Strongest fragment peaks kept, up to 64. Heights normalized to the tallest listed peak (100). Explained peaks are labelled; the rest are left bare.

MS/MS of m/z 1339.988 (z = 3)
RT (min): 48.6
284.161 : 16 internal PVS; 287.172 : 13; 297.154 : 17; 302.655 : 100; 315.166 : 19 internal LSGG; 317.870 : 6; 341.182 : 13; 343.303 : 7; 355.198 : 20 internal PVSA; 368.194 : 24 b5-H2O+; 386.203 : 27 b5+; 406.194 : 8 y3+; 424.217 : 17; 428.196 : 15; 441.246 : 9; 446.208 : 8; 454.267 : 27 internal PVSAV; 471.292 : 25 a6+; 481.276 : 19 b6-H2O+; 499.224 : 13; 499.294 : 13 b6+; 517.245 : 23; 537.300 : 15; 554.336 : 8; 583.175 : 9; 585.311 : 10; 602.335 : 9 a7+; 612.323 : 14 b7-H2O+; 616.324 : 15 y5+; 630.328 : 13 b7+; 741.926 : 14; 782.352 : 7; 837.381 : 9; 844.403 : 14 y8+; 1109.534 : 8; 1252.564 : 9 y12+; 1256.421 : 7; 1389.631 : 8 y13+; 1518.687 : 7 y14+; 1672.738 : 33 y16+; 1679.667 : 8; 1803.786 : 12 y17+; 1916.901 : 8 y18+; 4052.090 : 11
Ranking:
#1 ALSGGLMPVSAVLANDEIM[Oxidation]LTIMPGEHGSTYGGNPLAC[Carbamidomethyl]R as its M+2 isotope (confidence 85%)
Modified residues: oxidation on M19 and carbamidomethylation on C38; Formula: C171H279N47O56S4; Share of listed intensity explained: 50%; From protein: Ornithine aminotransferase (EmuJ_001032200, U6I0U1); Order taken from the database: A1-G5, P8-T21, P24-G25, G28-Y31, G32-N34, P35-L36, A37-R39

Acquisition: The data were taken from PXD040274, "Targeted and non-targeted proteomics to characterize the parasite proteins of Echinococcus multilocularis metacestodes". Source organism: Echinococcus multilocularis. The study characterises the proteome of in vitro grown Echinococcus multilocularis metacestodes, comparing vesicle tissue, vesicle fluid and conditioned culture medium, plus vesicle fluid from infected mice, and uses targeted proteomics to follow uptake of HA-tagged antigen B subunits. Sample conditions: material: metacestode vesicle tissue; method: nanoLC C18, Q Exactive, data-dependent label-free. Proteins were subjected to digestion with trypsin. The experiment used HCD for fragmentation.